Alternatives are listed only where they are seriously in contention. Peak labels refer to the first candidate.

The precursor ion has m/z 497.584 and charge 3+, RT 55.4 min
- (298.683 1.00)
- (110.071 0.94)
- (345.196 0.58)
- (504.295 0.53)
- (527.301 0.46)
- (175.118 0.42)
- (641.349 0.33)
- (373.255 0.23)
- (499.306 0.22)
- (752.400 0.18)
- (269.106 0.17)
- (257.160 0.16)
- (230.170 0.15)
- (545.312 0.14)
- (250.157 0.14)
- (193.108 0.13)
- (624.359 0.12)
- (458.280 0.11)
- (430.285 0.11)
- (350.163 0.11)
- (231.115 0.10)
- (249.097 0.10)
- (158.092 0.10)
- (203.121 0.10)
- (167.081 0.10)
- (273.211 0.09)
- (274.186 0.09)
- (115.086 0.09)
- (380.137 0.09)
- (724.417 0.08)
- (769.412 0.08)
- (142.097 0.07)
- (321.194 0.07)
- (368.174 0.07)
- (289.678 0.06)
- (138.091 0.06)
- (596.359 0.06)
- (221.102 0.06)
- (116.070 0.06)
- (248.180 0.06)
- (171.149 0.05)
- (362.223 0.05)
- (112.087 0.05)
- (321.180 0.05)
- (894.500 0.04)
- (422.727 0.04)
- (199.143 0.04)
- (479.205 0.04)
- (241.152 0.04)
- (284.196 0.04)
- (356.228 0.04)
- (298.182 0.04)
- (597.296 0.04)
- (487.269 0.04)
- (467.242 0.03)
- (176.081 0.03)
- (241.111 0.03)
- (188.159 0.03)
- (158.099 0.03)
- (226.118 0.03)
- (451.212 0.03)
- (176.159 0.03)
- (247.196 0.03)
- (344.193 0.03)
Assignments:
110.07  immonium H
345.20  b1+
504.30  y4+
527.30  b3-H3PO4+
175.12  y1+
641.35  y5+
373.26  y3+
269.11  int HM
257.16  y2-NH3+
230.17  tag ion
624.36  b4-H3PO4+
458.28  b2+
430.29  a2+
231.12  int MV
158.09  y1-NH3+
203.12  int MV-CO
274.19  y2+
769.41  y6+
368.17  int HMV
171.15  int VV-CO
112.09  immonium R-NH3
321.18  y5++
199.14  int VV
356.23  y3-NH3+
487.27  y4-NH3+
467.24  int HMVV
241.11  int HM-CO
226.12  int PQ
Sequence: [+229.1629]-DLS[+79.9663]PQHMVVR - 99%
PTMs: a TMT 6/10/11-plex tag on the N-terminus and phosphorylation on S3
Protein match: Histidine--tRNA ligase, mitochondrial (HARS2, P49590)
Location: 65-74
Measured neutral mass: 1489.730 Da

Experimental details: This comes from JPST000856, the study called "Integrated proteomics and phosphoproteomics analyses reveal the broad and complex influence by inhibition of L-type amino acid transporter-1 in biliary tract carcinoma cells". The biological material was derived from Homo sapiens. Digest: trypsin. Note that the instrument was Q Exactive.